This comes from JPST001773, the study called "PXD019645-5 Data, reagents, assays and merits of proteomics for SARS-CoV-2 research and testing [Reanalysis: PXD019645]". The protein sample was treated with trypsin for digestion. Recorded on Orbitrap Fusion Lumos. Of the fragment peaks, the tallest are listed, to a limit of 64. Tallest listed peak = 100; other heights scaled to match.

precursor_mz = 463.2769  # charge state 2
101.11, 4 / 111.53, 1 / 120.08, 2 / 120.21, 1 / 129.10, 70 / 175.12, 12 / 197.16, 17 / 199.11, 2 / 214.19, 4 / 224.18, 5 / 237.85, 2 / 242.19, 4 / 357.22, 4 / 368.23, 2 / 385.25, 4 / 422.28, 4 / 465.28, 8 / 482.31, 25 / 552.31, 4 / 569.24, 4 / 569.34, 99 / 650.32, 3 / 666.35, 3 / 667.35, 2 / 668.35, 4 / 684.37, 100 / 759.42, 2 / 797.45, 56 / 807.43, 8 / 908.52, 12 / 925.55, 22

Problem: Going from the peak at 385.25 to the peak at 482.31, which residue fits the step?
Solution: The two peaks differ by 97.06; this matches proline (P), residue mass 97.05.

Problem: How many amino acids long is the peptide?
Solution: The peptide is 8 residues long.

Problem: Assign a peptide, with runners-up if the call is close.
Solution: KIDSPPIR, secure

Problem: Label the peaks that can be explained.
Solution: a1 (101.11); y1 (175.12); a2 (214.19); b2-H2O (224.18); b2 (242.19); b3 (357.22); y3-NH3 (368.23); y3 (385.25); y4-NH3 (465.28); y4 (482.31); y5-NH3 (552.31); y5 (569.34); y6-H2O (666.35); y6-NH3 (667.35); y6 (684.37); y7 (797.45); prec (925.55)

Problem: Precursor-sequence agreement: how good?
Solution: Calculated m/z: 463.2769; error: 0.0 ppm.